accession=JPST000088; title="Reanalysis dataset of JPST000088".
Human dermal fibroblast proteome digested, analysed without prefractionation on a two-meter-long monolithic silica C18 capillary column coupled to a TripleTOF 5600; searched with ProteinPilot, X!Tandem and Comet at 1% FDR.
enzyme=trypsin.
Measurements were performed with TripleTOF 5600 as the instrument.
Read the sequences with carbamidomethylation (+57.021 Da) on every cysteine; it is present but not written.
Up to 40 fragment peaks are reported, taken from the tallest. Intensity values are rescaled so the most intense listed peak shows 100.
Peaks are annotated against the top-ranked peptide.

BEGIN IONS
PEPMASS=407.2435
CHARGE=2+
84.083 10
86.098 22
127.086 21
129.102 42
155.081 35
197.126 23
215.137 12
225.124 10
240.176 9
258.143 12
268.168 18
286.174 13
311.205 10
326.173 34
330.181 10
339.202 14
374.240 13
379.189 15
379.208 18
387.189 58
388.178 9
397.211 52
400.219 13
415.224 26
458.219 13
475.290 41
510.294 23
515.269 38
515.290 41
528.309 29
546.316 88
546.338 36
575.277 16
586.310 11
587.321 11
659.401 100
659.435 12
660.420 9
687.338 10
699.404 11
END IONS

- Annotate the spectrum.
  374.240 = y4, 475.290 = y5 +T, 546.316 = y6 +A, 659.401 = y7 +L, 155.081 = b2 +GP, 268.168 = b3 +L, 339.202 = b4 +A, 129.102 = y1-H2O, 528.309 = y6-H2O, 127.086 = a2, 311.205 = a4, 286.174 = int. LAT, 86.098 = imm. L/I

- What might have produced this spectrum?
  {"GPLATGGIK": "confident"}